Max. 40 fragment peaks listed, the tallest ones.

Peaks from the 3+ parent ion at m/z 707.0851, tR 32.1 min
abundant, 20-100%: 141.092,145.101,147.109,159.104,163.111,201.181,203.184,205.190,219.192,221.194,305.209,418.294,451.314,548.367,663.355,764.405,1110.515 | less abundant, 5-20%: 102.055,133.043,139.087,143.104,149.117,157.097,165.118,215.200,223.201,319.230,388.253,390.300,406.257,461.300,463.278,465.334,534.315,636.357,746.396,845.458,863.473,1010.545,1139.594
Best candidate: [+304.2054]-TGAETVFEK[+304.2054]PK[+304.2054]
Reliability: 0.99
Competing matches: none found
Precursor error: -5.6 ppm; Intensity explained: 29%; Bonds covered: 9 of 10; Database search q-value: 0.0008; Protein match: Musculoskeletal embryonic nuclear protein 1 (MUSTN1, A0A452FFJ4); Position in protein: 67-77; Species: Capra hircus
Matched peaks: {"451.314": "y_1", "548.367": "y_2", "406.257": "b_1", "463.278": "b_2", "534.315": "b_3", "663.355": "b_4", "764.405": "b_5", "863.473": "b_6", "1010.545": "b_7", "746.396": "b_5-H2O", "845.458": "b_6-H2O", "102.055": "imm(E)", "305.209": "whole tag"}

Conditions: Source species: Capra hircus. Recorded for this sample: strain: Anhui white goat; material: ovary; itraq mix: prepubertal and pubertal ovaries. Proteins were digested with trypsin. Spectrometer: Q Exactive HF.